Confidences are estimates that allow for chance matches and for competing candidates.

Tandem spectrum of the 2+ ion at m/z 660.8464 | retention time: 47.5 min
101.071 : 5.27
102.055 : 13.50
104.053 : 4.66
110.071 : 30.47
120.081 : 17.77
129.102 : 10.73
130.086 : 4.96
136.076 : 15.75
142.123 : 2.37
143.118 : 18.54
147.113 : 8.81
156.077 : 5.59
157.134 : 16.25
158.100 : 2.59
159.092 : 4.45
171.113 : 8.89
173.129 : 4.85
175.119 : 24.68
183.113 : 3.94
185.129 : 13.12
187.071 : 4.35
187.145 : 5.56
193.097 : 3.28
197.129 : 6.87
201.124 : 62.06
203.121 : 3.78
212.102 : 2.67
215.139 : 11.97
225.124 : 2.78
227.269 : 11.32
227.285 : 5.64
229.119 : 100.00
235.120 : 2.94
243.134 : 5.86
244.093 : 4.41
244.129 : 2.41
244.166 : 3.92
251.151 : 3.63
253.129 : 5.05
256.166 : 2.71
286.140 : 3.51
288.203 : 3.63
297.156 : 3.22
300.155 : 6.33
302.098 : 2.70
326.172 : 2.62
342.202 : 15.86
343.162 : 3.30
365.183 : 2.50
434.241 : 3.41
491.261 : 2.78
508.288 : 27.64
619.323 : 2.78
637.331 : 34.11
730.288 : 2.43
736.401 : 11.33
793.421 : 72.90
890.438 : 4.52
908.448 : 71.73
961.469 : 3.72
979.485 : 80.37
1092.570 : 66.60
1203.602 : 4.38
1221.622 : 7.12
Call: VELADGVEGYLR [very strong]
Modifications: none
Elemental formula: C58H93N15O20
Theoretical neutral mass: 1319.6721 Da
Share of listed intensity explained: 77%
Cleavages seen: 10 of 11
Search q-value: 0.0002
Measured neutral mass: 1319.678 Da
Specificity: one end was not made by the enzyme
Order not fixed by the main ion series: G9-Y10
Matched peaks: immonium E = 102.055 | immonium Y = 136.076 | LA-CO internal = 157.134 | y1+ = 175.119 | LA internal = 185.129 | AD internal = 187.071 | a2+ = 201.124 | EL-CO internal = 215.139 | EL-H2O internal = 225.124 | b2+ = 229.119 | EL internal = 243.134 | ADG internal = 244.093 | GVE internal = 286.140 | y2+ = 288.203 | LAD internal = 300.155 | b3+ = 342.202 | ADGV internal = 343.162 | y3-NH3+ = 434.241 | y4-NH3+ = 491.261 | y4+ = 508.288 | y5-H2O+ = 619.323 | y5+ = 637.331 | y6+ = 736.401 | y7+ = 793.421 | y8-H2O+ = 890.438 | y8+ = 908.448 | y9-H2O+ = 961.469 | y9+ = 979.485 | y10+ = 1092.570 | y11-H2O+ = 1203.602 | y11+ = 1221.622

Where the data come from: Proteolysis was carried out with trypsin. Method used for fragmentation: HCD.